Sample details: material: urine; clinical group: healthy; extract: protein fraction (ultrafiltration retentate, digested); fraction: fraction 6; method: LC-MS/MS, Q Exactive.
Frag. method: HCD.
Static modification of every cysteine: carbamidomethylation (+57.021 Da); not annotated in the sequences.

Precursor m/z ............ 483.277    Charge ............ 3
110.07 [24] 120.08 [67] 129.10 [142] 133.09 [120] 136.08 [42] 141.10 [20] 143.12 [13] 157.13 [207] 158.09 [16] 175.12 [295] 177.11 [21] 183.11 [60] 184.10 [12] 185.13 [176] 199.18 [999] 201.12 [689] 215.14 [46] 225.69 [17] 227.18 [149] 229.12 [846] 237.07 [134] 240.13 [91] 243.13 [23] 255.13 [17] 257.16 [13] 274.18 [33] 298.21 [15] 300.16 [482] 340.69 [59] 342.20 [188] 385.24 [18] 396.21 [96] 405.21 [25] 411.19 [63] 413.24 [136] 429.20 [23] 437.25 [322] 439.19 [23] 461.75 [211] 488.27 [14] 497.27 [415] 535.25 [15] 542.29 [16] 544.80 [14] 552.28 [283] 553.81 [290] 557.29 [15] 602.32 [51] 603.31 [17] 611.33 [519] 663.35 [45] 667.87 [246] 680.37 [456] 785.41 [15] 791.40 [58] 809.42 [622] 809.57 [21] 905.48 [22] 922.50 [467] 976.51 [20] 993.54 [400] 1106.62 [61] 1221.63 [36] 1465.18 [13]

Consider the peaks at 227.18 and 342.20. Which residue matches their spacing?
A gap of 115.02 fits aspartate (D), residue mass 115.03.

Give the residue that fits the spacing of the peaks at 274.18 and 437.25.
The separation is 163.07, consistent with tyrosine (Y) at residue mass 163.06.

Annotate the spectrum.
175.12 is y1 +R | 274.18 is y2 +V | 437.25 is y3 +Y | 552.28 is y4 +D | 680.37 is y5 +K | 340.69 is y5++ | 809.42 is y6 +E | 405.21 is y6++ | 922.50 is y7 +L | 461.75 is y7++ | 993.54 is y8 +A | 497.27 is y8++ | 1106.62 is y9 +L | 553.81 is y9++ | 611.33 is y10++ +D | 667.87 is y11++ +L | 227.18 is b2 +LL | 342.20 is b3 +D | 158.09 is y1-NH3 | 257.16 is y2-NH3 | 535.25 is y4-NH3 | 663.35 is y5-NH3 | 791.40 is y6-H2O | 396.21 is y6-H2O++ | 905.48 is y7-NH3 | 976.51 is y8-NH3 | 488.27 is y8-H2O++ | 602.32 is y10-H2O++ | 199.18 is a2 | 157.13 is int LA-CO | 185.13 is int LA | 201.12 is int LD-CO | 215.14 is int LE-CO | 229.12 is int LD | 243.13 is int LE | 298.21 is int LAL | 300.16 is int DLA | 413.24 is int LDLA | 136.08 is immonium Y

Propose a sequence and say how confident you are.
  LLDLALEKDYVR - 99%

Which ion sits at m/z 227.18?
For m/z 227.18, the assignment is b2: the first 2 residues (LL), charge 1+.

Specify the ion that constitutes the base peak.
The signal at m/z 199.18 is annotated a2: the first 2 residues (LL), charge 1+, minus CO.

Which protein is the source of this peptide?
Pancreatic alpha-amylase (AMY2A, P04746), residues 180 to 191; it is shared, with other genes numbering 1.